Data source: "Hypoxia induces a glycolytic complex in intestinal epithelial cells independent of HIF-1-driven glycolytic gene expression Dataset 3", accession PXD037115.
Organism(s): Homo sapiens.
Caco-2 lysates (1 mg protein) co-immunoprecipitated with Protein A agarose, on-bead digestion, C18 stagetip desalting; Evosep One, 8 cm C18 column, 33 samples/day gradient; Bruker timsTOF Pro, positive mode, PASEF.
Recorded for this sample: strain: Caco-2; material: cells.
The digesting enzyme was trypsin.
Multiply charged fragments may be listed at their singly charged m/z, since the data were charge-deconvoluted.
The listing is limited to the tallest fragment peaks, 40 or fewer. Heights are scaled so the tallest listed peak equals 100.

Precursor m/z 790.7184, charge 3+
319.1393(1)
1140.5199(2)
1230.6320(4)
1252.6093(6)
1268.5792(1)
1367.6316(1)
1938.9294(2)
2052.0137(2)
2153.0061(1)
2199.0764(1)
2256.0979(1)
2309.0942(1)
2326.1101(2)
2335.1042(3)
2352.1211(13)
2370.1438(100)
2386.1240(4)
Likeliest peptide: NGFIQSLKDDPSQSTNVLGEAK, carrying a sodium ion in place of a proton (+21.982 Da) at an undetermined site
Certainty: 0.40
Measured neutral mass: 2369.133 Da
Peaks accounted for:
y12: 1230.63
y13: 1367.63
y18: 1938.93
y19: 2052.01
y20: 2199.08
y21: 2256.10
b3: 319.14
b10: 1140.52
b20: 2153.01
prec: 2370.14